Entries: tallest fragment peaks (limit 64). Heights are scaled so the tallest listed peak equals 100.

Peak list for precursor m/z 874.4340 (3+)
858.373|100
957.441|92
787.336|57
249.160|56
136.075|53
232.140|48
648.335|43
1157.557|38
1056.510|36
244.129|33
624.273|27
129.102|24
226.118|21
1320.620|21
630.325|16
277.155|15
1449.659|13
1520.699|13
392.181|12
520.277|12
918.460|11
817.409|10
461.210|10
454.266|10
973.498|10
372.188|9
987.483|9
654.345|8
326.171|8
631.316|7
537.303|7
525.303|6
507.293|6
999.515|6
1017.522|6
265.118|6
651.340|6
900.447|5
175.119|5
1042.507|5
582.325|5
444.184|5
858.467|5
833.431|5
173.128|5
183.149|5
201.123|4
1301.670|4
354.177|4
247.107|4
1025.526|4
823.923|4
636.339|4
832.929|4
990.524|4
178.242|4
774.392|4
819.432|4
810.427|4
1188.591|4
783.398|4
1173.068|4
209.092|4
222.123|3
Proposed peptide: YIDKQPLDKAEYTVVAYYNDGR (prob. 0.50); YIDKQPIDKAEYTVVAYYNDGR (prob. 0.50)
Ion assignments under the best match: [(136.075, "Y immonium"), (173.128, "int(TV-CO)"), (175.119, "y1"), (201.123, "int(TV)"), (226.118, "int(QP)"), (232.140, "y2"), (244.129, "int(DK)"), (247.107, "int(YT-H2O)"), (249.160, "a2"), (265.118, "int(YT)"), (277.155, "b2"), (326.171, "int(PLD)"), (372.188, "int(DKQ)"), (392.181, "b3"), (444.184, "y4-NH3"), (454.266, "int(PLDK)"), (461.210, "y4"), (520.277, "b4"), (525.303, "int(PLDKA)"), (624.273, "y5"), (630.325, "b5-H2O"), (648.335, "b5"), (651.340, "b11++"), (654.345, "int(PLDKAE)"), (774.392, "b13-H2O++"), (783.398, "b13++"), (787.336, "y6"), (823.923, "b14-H2O++"), (832.929, "b14++"), (833.431, "b14++ M+1"), (858.373, "y7"), (858.467, "b7"), (957.441, "y8"), (973.498, "b8"), (987.483, "y17++"), (999.515, "b17++"), (1042.507, "y18-H2O++"), (1056.510, "y9"), (1157.557, "y10"), (1173.068, "y20++"), (1301.670, "b11"), (1320.620, "y11"), (1449.659, "y12"), (1520.699, "y13")]

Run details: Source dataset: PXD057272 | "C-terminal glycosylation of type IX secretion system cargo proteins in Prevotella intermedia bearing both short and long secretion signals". This sample is of Prevotella intermedia ATCC 25611 = DSM 20706 origin. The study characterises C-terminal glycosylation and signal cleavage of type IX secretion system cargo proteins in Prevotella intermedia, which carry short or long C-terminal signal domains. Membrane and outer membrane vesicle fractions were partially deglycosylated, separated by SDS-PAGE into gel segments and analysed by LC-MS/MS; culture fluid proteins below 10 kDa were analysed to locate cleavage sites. The sample: strain: ATCC 25611; medium: brain-heart infusion and tryptic soy broth with hemin, vitamin K and cysteine; time: 24 h growth. Proteolysis was carried out with trypsin. Instrument of acquisition: Orbitrap Fusion Lumos.